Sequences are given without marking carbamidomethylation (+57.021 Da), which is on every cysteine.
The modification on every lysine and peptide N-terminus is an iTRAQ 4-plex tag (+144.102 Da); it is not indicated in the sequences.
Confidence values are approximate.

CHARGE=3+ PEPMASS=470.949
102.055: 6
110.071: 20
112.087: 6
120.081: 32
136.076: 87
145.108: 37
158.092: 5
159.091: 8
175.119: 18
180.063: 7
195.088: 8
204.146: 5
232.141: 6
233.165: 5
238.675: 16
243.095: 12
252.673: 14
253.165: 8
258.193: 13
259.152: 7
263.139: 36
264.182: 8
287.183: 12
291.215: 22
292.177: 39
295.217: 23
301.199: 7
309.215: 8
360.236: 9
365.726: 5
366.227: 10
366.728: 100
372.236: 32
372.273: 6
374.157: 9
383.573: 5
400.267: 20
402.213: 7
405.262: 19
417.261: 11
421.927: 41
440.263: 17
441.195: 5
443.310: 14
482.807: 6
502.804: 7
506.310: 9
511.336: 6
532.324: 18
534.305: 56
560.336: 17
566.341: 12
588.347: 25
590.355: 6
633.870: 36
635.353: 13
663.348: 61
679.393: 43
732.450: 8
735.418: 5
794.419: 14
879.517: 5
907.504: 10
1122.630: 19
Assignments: b4 2+ 366.728, y5 679.393, tag ion 145.108, y2 263.139, imm. F 120.081, y4 532.324, b5 2+ 440.263, b2 2+ 252.673, y6 794.419, b7-NH3 2+ 566.341, int(FLR) 417.261, y7 907.504, b3 2+ 309.215, b4 732.450, y3-NH3 402.213, b1 232.141, y8 2+ 590.355, imm. R-NH3 112.087, a1 204.146, b5 879.517
Potential peptides:
* SKLDFLRPF 99%
Explained intensity: 34% | Bonds covered: 6 of 8 | From protein: Proteasome subunit beta type-7 (Psmb7, P70195) | Protein positions: 224-232 | Taxon: Mus musculus | Precursor neutral mass: 1409.825 Da

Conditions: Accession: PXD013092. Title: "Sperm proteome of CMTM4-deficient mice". Origin (species): Mus musculus. Conditions of this sample: material: sperm; itraq mix: Cmtm4 knockout and wild type. Proteolysis was carried out with trypsin. Instrument of acquisition: Q Exactive.